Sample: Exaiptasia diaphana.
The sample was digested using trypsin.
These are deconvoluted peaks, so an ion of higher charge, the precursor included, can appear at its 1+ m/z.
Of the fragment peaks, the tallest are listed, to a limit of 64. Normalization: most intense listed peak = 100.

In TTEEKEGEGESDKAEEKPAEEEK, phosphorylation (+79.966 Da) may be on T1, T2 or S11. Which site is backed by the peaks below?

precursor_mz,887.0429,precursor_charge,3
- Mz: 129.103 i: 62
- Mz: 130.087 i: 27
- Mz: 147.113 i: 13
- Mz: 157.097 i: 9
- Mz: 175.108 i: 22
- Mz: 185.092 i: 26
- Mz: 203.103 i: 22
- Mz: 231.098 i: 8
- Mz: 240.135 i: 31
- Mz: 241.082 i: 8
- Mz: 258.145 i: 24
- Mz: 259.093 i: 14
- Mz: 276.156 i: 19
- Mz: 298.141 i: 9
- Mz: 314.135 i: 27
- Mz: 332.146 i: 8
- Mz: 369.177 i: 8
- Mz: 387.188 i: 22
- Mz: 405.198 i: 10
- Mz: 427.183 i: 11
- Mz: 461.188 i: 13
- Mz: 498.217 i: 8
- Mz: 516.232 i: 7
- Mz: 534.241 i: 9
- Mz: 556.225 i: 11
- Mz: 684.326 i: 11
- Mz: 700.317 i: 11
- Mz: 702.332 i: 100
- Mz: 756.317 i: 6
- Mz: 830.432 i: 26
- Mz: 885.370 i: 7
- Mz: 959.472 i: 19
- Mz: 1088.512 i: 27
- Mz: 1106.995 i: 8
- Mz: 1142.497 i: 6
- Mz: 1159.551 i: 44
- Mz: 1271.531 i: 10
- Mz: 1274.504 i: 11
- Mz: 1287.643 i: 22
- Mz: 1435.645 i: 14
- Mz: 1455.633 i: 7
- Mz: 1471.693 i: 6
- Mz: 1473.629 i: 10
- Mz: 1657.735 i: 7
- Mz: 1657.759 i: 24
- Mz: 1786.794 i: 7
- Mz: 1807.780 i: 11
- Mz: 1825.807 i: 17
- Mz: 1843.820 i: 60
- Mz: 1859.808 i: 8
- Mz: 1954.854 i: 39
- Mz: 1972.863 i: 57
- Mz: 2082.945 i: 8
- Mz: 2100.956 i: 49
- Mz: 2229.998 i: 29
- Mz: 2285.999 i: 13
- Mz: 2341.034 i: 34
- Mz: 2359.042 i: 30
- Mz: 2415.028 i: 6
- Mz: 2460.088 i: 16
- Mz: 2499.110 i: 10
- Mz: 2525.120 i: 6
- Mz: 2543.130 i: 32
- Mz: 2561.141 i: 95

Evidence: b3 at 332.146 and b4 at 461.188. Fits S11. Does not fit T2. The fragment evidence, b3 at 332.146 and b4 at 461.188, agrees with S11 but not with T1. Site: S11. Peptide: TTEEKEGEGES(ph)DKAEEKPAEEEK.

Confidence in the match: 99%
Explained peaks:
129.103	y1-H2O
130.087	y1-NH3
147.113	y1
175.108	a2
185.092	b2-H2O
203.103	b2
231.098	int. TE
241.082	int. EE-H2O
258.145	y2-H2O
259.093	int. EE
276.156	y2
298.141	int. PAE
314.135	b3-H2O
332.146	b3
387.188	y3-H2O
405.198	y3
427.183	int. PAEE
461.188	b4
516.232	y4-H2O
534.241	y4
556.225	int. PAEEE
684.326	y6-H2O
700.317	b6-H2O
702.332	y6
830.432	y7
959.472	y8
1088.512	y9
1159.551	y10
1274.504	b12-H3PO4
1287.643	y11
1471.693	y13-H3PO4
1473.629	b14-H3PO4
1657.759	y15-H3PO4
1786.794	y16-H3PO4
1843.820	y17-H3PO4
1859.808	b17-H3PO4
1972.863	y18-H3PO4
2100.956	y19-H3PO4
2229.998	y20-H3PO4
2285.999	b21-H3PO4
2359.042	y21-H3PO4
2415.028	b22-H3PO4
2460.088	y22-H3PO4